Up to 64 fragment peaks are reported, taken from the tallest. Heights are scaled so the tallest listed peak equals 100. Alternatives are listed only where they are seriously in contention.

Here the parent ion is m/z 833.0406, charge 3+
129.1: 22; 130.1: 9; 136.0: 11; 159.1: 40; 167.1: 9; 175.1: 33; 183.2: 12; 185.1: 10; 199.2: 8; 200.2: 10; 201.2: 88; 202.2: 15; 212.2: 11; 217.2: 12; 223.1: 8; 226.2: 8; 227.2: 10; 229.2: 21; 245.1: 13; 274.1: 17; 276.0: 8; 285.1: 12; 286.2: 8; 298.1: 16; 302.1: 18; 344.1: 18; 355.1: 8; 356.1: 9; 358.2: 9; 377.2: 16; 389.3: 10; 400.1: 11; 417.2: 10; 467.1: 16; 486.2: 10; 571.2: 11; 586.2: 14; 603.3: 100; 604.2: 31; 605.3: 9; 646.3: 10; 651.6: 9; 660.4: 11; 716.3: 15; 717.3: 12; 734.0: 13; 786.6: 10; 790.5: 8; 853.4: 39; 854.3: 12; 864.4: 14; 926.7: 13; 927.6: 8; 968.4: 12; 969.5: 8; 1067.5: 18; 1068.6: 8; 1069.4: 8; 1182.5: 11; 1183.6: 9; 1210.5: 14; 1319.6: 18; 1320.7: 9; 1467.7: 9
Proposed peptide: DLDWDC(cam)LIFHDVDHIPESDR - near certain, 99%
Mods: carbamidomethylation on C6
Elemental formula: C109H157N29O37S
Calculated mass: 2496.1016 Da
Precursor error: -0.6 ppm
Intensity explained: 57%
Cleavages seen: 13 of 19
Neutral mass: 2496.100 Da
Residues whose order the peaks leave open: D1-L2, W4-L7, P16-E17, S18-D19
Fragment matches:
129.1: 22 ?; 130.1: 9 ?; 136.0: 11 ?; 159.1: 40 immonium W; 167.1: 9 ?; 175.1: 33 y1; 183.2: 12 ?; 185.1: 10 ?; 199.2: 8 ?; 200.2: 10 ?; 201.2: 88 a2; 202.2: 15 ?; 212.2: 11 ?; 217.2: 12 ?; 223.1: 8 ?; 226.2: 8 ?; 227.2: 10 ?; 229.2: 21 b2; 245.1: 13 ?; 274.1: 17 ?; 276.0: 8 ?; 285.1: 12 ?; 286.2: 8 ?; 298.1: 16 ?; 302.1: 18 y5^2; 344.1: 18 b3; 355.1: 8 ?; 356.1: 9 ?; 358.2: 9 ?; 377.2: 16 y3; 389.3: 10 ?; 400.1: 11 ?; 417.2: 10 ?; 467.1: 16 ?; 486.2: 10 ?; 571.2: 11 ?; 586.2: 14 y5-NH3; 603.3: 100 y5; 604.2: 31 y5 iso1; 605.3: 9 ?; 646.3: 10 ?; 651.6: 9 ?; 660.4: 11 y11^2; 716.3: 15 y6; 717.3: 12 ?; 734.0: 13 y12^2; 786.6: 10 ?; 790.5: 8 y13^2; 853.4: 39 y7; 854.3: 12 y7 iso1; 864.4: 14 ?; 926.7: 13 ?; 927.6: 8 ?; 968.4: 12 y8; 969.5: 8 y8 iso1; 1067.5: 18 y9; 1068.6: 8 y9 iso1; 1069.4: 8 ?; 1182.5: 11 y10; 1183.6: 9 y10 iso1; 1210.5: 14 ?; 1319.6: 18 y11; 1320.7: 9 y11 iso1; 1467.7: 9 ?

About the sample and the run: Material from Homo sapiens was analysed. The enzyme used for digestion was trypsin. The mass spectrometer used was Q Exactive HF, with HCD as the fragmentation method. Fragment masses are of low resolution, good to about 0.5 m/z.